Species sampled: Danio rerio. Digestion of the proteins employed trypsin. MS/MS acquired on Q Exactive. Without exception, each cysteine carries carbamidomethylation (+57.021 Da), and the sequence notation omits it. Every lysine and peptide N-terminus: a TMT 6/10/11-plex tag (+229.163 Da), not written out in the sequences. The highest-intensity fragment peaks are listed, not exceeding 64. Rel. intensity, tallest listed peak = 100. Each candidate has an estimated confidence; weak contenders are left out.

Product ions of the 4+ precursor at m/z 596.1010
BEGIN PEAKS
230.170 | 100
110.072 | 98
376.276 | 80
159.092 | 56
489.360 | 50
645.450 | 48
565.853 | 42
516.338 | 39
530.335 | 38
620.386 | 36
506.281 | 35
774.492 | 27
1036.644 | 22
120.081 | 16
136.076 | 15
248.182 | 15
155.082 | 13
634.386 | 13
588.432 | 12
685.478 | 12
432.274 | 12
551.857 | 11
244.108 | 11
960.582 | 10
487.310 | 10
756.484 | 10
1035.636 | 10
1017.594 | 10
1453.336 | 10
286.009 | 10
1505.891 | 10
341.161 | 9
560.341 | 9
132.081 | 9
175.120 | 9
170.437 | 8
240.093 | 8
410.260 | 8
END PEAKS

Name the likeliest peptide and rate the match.
FEKPVAHPGWEGVLK (99%)

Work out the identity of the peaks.
230.170: tag ion | 110.072: immonium H | 376.276: y1 | 159.092: immonium W | 489.360: y2 | 645.450: y4 | 565.853: b6^2 | 530.335: b5^2 | 506.281: b2 | 774.492: y5 | 120.081: immonium F | 155.082: internal PG | 634.386: b7^2 | 588.432: y3 | 432.274: b3^2 | 244.108: internal GW | 487.310: internal EK | 756.484: y5-H2O | 1017.594: y7 | 341.161: internal PGW

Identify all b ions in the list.
b2, b3, b5, b6 and b7.

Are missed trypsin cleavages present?
Missed cleavages: none.

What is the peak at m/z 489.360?
The identity of the m/z 489.360 peak is y2: the last 2 residues (LK), charge 1+.

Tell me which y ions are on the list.
y1, y2, y3, y4, y5 and y7.